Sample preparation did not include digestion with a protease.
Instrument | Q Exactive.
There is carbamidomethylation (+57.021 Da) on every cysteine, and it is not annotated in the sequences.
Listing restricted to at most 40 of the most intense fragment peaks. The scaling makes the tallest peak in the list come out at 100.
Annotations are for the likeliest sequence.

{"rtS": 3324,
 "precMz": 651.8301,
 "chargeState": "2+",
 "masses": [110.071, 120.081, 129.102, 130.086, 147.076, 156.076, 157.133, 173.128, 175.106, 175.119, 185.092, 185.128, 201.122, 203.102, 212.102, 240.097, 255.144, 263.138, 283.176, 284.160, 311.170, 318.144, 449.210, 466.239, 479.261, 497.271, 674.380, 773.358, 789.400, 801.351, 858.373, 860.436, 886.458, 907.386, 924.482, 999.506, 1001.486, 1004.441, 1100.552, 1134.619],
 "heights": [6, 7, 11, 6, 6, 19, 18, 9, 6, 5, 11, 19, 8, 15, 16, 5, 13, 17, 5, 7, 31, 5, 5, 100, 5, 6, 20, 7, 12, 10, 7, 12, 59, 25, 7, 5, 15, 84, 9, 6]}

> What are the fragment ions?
{"175.106": "a2", "175.119": "y1", "185.092": "b2-H2O", "203.102": "b2", "284.160": "b3-H2O", "674.380": "y6", "789.400": "y7", "886.458": "y8", "1001.486": "y9", "1100.552": "y10"}

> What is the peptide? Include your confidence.
TTVDPDTGIIDR
Confidence: 0.99

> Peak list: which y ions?
y1, y6, y7, y8, y9 and y10.